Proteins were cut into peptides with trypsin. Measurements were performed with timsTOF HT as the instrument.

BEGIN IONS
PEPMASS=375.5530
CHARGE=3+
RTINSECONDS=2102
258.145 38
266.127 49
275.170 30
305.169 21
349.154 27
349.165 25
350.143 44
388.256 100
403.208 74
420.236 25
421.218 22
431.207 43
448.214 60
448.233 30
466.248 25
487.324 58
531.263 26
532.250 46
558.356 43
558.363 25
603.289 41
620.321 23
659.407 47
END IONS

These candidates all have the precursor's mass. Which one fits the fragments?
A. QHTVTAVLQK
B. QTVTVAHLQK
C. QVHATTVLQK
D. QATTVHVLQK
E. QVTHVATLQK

The answer is A. b and y ions matched in the spectrum: 7 for A, 2 for B, 3 for C, 3 for D and 4 for E.

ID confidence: 99%
Explained peaks: [(258.145, "y2-NH3"), (266.127, "b2"), (275.170, "y2"), (349.165, "b3-H2O"), (350.143, "b3-NH3"), (388.256, "y3"), (448.233, "b4-H2O"), (466.248, "b4"), (487.324, "y4"), (558.363, "y5"), (620.321, "b6-H2O"), (659.407, "y6")]